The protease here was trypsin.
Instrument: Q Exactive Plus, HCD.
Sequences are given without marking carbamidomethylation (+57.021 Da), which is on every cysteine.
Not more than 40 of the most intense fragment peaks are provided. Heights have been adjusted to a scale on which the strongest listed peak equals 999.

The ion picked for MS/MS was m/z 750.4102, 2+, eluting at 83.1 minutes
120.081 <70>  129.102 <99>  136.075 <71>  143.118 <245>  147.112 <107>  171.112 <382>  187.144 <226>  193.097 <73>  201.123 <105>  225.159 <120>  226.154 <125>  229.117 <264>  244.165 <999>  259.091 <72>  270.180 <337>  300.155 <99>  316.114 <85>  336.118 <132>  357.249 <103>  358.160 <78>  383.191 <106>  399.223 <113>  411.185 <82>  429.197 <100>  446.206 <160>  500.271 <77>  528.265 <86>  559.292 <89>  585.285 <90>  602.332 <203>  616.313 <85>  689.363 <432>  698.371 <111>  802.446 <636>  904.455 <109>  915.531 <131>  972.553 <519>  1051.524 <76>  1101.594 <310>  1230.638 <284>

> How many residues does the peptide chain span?
A total of 15 residues.

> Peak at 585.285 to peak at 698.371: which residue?
Gap: 113.086 | Match: leucine or isoleucine (L/I) | Residue mass: 113.084

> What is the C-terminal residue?
Lysine, K.

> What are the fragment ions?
{"y1-H2O": 129.102, "a2": 143.118, "y1": 147.112, "b2": 171.112, "int. IS": 201.123, "y2-H2O": 226.154, "int. VE": 229.117, "y2": 244.165, "int. EE": 259.091, "b3": 270.180, "int. EGI": 300.155, "int. EEG": 316.114, "y3": 357.249, "int. VEE": 358.160, "b4": 399.223, "int. EEGI": 429.197, "a5": 500.271, "b5": 528.265, "b6": 585.285, "y6": 602.332, "y7": 689.363, "b7": 698.371, "y8": 802.446, "y9": 915.531, "y10": 972.553, "y11": 1101.594, "y12": 1230.638}

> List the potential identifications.
#1 GLVEEGIISGGMIPK (confidence 0.99)

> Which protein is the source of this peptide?
acetylglutamate kinase (AXG93_2752s1960, A0A176VTP7), residues 292 to 306.

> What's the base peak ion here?
The signal at m/z 244.165 corresponds to y2, namely the last 2 residues (PK), charge 1+.

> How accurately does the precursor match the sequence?
Using the theoretical m/z of 750.4105, one obtains an error of -0.4 ppm.